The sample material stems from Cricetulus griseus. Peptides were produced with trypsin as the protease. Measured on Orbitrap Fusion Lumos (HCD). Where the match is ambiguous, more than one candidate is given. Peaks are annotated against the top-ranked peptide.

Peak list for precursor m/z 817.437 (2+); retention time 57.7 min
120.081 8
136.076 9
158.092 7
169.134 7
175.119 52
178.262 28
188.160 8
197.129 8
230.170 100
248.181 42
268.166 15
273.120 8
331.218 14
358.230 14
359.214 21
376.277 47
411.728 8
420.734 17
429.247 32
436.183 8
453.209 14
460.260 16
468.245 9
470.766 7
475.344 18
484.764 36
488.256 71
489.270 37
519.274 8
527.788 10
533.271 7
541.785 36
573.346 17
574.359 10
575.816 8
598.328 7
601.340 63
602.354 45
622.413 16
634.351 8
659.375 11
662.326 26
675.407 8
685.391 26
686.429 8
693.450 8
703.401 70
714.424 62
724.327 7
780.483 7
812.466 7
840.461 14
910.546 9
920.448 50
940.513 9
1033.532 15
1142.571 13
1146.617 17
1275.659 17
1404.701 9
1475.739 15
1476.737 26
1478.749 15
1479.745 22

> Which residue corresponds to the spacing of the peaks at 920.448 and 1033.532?
The observed gap, 113.084, agrees with the residue mass of leucine or isoleucine (L/I), 113.084.

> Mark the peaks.
ion	m/z
y1 +R	175.119
y3 +YD	453.209
y6 +AAE	724.327
y8 +PV	920.448
y9 +I	1033.532
y10 +I	1146.617
y11 +E	1275.659
b1 +[TMT6plex]-E	359.214
b2 +E	488.256
b3 +I	601.340
b4 +I	714.424
b6 +PV	910.546
y1-NH3	158.092
y2-NH3	273.120
y3-NH3	436.183
a1	331.218
a2	460.260
a3	573.346
a4	686.429
internal-PVA	268.166
internal-PVAAE	468.245
immonium Y	136.076
intact tag	230.170

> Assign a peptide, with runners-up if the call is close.
[TMT6plex]-EEIIPVAAEYDR
Confidence: 99%